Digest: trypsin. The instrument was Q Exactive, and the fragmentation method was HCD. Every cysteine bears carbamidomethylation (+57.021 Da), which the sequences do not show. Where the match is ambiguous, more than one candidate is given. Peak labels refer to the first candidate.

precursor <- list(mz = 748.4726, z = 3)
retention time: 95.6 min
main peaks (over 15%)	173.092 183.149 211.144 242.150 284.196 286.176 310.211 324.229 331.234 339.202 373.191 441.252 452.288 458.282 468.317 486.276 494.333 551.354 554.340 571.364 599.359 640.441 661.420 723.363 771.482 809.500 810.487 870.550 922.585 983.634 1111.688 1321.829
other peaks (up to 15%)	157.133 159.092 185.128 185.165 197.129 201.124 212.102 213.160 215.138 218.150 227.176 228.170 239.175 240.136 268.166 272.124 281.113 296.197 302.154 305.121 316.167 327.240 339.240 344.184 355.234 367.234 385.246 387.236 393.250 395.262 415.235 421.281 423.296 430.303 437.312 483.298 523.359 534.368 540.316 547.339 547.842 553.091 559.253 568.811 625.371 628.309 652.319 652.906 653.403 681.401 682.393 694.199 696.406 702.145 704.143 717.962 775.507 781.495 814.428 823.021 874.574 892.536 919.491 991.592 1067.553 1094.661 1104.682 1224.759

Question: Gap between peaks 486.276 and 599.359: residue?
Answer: That is a gap of 113.083, so it matches leucine or isoleucine (L/I) (residue mass 113.084).

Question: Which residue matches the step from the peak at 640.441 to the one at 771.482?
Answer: Measured gap 131.041 versus residue mass 131.040: a match to methionine (M).

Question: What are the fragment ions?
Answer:
218.150	y2 +AK
331.234	y3 +I
430.303	y4 +V
640.441	y6 +PL
771.482	y7 +M
870.550	y8 +V
983.634	y9 +L
1111.688	y10 +Q
1321.829	y12 +PL
661.420	y12^2+
717.962	y13^2+ +I
823.021	y15^2+ +PL
284.196	b3 +LGL
415.235	b4 +M
486.276	b5 +A
599.359	b6 +I
696.406	b7 +P
809.500	b8 +L
922.585	b9 +I
201.124	y2-17
1094.661	y10-17
547.842	y10-17^2+
652.906	y12-17^2+
458.282	a5
571.364	a6
157.133	int(AI-28)
183.149	int(IP-28)
185.128	int(AI)
185.165	int(LV-28)
211.144	int(IP)
213.160	int(LV)
227.176	int(LI)
242.150	int(LQ)
302.154	int(GLM)
310.211	int(PLV)
316.167	int(LMA)
324.229	int(IPL)
339.202	int(PLQ)
355.234	int(LQL)
373.191	int(GLMA)
421.281	int(PLIP)
423.296	int(PLVI)
437.312	int(IPLI)
441.252	int(LVMP)
452.288	int(IPLQ)
494.333	int(PLVIA)
534.368	int(PLIPL)
551.354	int(PLQLV)
682.393	int(PLQLVM)

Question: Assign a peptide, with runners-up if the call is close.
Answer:
* LGLMAIPLIPLQLVMPLVIAK - almost certain, 99%

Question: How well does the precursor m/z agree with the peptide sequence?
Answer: Theoretical m/z = 748.4714, thus error = +1.6 ppm.